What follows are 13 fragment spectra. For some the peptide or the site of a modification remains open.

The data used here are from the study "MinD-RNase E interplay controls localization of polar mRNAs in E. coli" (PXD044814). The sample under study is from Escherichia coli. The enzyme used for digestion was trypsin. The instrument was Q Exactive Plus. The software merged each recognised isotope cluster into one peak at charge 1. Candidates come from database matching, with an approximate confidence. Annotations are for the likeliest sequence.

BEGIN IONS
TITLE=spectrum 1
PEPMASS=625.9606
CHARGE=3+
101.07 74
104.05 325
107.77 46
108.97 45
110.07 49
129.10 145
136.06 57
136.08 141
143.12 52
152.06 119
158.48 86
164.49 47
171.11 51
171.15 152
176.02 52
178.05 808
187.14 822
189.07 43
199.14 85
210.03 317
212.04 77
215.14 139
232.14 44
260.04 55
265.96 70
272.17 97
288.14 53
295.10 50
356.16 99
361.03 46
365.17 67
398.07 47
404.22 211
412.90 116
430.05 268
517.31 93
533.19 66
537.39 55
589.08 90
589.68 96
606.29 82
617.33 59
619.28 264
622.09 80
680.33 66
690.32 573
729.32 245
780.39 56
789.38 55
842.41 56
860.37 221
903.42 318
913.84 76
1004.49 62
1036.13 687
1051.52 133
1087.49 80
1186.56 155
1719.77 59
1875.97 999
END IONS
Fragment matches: -
Interpretation: unknown

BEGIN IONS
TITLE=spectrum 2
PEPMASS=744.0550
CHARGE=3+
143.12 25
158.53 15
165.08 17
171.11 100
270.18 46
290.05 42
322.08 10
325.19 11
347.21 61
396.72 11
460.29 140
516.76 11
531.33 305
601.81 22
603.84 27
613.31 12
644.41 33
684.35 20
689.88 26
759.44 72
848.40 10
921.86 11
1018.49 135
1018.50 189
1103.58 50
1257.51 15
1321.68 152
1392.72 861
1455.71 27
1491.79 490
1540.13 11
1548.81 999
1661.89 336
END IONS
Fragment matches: -
Interpretation: unassigned

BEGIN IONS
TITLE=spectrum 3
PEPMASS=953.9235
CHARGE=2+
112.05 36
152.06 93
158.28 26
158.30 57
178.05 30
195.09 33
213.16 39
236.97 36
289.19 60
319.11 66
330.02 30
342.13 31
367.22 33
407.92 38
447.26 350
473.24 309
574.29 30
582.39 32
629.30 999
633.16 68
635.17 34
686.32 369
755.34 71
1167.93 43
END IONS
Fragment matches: -
Interpretation: no confident match

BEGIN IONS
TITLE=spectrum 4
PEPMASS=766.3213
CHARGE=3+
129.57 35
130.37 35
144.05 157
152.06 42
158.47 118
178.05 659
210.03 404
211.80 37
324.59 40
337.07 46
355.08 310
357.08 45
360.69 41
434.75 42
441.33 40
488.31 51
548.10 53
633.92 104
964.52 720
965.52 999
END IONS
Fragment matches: -
Interpretation: not identified

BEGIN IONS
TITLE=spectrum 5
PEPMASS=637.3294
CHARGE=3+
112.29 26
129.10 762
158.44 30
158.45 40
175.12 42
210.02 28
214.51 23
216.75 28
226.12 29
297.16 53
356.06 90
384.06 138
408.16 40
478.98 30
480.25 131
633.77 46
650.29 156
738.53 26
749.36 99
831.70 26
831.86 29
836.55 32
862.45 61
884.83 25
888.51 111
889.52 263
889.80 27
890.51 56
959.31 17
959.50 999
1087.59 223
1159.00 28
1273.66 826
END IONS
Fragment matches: -
Interpretation: unknown

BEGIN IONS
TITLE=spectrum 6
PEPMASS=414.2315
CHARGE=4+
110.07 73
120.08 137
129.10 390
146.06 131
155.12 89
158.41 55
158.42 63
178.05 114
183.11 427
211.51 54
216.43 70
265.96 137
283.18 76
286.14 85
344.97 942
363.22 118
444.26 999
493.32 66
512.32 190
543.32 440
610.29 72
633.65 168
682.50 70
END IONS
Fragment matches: -
Interpretation: unknown

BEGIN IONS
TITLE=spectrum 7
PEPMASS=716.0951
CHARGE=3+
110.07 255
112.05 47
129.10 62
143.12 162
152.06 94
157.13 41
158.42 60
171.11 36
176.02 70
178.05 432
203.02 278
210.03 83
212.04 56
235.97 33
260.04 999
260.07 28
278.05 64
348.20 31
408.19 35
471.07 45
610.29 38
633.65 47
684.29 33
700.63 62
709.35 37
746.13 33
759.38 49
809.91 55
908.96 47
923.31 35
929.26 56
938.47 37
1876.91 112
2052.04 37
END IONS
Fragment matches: -
Interpretation: none found

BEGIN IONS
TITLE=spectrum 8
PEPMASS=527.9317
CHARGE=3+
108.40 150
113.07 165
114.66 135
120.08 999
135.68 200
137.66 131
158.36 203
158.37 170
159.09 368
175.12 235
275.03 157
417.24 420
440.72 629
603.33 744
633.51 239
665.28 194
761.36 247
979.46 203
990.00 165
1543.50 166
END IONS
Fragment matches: 120.08 = F immonium, 159.09 = W immonium, 175.12 = y1, 417.24 = y3, 603.33 = y4, 761.36 = b7, 979.46 = b9
Interpretation: LFRDGDGFAWIER
Confidence: 0.90
PTMs: none | Chemical formula: C73H104N20O20 | Matched intensity: 54% | Cleavages seen: 4 of 12 | Source protein: tRNA-modifying protein YgfZ (ygfZ, Q8XD41) | Location: 75-87 | Taxon: Escherichia coli

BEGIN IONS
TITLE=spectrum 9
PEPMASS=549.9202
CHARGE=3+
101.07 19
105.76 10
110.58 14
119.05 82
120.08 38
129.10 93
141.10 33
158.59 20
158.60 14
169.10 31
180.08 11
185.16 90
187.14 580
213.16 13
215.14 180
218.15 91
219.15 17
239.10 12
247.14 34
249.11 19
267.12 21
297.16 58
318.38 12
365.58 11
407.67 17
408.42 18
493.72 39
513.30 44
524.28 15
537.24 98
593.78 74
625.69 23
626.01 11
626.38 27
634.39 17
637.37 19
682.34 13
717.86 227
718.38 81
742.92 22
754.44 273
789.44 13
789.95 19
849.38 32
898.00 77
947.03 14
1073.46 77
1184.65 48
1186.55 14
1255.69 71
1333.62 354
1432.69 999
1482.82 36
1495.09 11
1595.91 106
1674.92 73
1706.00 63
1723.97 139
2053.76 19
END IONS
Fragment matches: -
Interpretation: no confident match

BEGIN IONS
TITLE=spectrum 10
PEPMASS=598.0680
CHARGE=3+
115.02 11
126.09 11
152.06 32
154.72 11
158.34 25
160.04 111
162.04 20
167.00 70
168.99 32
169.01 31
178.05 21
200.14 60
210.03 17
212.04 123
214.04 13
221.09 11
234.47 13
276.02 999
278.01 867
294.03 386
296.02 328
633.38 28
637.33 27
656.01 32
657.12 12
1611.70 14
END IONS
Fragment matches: -
Interpretation: unidentified

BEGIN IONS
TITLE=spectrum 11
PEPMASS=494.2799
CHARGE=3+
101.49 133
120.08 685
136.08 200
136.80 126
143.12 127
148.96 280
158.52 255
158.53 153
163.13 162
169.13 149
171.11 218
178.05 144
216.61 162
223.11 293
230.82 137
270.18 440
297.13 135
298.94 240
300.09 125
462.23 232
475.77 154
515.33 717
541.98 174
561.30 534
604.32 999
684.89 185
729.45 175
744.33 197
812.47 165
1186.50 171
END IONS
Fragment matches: -
Interpretation: no confident match

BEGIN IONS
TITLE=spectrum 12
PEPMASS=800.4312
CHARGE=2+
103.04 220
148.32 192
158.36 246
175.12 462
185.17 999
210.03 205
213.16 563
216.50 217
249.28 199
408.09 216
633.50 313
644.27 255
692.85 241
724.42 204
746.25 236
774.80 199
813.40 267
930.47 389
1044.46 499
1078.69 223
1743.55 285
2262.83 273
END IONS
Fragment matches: -
Interpretation: unknown

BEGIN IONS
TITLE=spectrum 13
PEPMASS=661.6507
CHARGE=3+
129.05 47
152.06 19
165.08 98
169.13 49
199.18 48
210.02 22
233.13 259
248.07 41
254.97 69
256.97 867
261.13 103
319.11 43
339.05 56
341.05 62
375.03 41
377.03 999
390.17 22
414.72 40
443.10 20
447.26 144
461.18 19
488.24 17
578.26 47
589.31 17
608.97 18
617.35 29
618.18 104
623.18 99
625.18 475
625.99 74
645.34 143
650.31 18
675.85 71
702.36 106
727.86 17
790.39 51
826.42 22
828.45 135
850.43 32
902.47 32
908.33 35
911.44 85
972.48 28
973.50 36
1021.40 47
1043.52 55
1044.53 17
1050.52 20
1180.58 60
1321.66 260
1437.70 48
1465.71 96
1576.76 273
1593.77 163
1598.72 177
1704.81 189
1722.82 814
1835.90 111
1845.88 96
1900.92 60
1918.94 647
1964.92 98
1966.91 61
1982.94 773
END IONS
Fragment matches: -
Interpretation: unknown